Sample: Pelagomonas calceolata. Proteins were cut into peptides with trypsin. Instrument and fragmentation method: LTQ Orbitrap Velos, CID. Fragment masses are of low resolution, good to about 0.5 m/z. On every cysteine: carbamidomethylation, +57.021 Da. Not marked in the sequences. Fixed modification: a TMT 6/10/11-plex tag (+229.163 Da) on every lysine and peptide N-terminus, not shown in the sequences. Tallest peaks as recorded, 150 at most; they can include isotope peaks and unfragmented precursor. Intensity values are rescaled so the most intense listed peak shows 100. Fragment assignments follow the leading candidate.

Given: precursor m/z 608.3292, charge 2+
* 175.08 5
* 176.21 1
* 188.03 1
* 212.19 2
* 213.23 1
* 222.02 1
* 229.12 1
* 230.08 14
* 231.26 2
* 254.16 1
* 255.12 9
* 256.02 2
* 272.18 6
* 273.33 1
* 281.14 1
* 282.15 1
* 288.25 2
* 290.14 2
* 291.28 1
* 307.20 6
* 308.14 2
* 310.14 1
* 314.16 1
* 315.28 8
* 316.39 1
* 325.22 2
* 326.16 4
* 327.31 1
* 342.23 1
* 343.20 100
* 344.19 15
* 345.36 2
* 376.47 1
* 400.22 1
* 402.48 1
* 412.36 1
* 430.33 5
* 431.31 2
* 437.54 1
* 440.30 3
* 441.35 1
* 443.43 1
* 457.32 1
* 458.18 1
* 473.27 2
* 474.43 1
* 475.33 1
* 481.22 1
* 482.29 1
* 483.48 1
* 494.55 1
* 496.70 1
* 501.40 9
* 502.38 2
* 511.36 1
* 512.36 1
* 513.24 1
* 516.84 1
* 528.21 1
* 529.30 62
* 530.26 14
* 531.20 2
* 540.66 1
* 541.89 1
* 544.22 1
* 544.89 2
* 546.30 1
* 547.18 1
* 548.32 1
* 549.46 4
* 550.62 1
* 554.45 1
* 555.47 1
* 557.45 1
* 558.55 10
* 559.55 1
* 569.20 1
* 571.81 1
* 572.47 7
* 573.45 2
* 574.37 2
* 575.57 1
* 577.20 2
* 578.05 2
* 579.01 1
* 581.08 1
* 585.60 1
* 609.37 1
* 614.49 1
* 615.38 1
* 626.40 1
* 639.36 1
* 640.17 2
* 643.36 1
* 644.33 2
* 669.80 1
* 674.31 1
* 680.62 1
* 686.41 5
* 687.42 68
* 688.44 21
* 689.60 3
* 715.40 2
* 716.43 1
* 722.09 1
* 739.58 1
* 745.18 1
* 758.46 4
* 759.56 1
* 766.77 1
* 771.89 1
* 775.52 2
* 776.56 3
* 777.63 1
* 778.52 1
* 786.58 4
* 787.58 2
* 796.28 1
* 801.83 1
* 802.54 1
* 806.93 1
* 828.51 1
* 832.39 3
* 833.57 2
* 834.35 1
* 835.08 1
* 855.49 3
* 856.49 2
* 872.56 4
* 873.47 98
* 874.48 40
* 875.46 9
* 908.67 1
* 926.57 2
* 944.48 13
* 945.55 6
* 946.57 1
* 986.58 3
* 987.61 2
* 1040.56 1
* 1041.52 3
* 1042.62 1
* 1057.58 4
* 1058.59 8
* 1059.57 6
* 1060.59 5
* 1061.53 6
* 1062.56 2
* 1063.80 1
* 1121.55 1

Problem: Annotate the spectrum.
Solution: 175.08 y(1), 255.12 y(2)-NH3, 272.18 y(2), 315.28 a(1), 325.22 y(3)-H2O, 326.16 y(3)-NH3, 343.20 y(3), 430.33 b(2), 431.31 b(2) isotope, 440.30 y(4)-H2O, 441.35 y(4)-H2O isotope, 501.40 b(3), 502.38 b(3) isotope, 529.30 y(5), 530.26 y(5) isotope, 572.47 b(4), 573.45 b(4) isotope, 644.33 y(6), 687.42 b(5), 688.44 b(5) isotope, 715.40 y(7), 716.43 y(7) isotope, 758.46 b(6), 759.56 b(6) isotope, 873.47 y(9), 874.48 y(9) isotope, 944.48 b(8), 945.55 b(8) isotope, 1041.52 b(9), 1042.62 b(9) isotope

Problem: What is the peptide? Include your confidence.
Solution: {"ISAADADAPR": "99%"}

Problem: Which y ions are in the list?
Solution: y1, y2, y3, y5, y6, y7 and y9.

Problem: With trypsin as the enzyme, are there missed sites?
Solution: The peptide contains none.

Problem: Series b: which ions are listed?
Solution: b2, b3, b4, b5, b6, b8 and b9.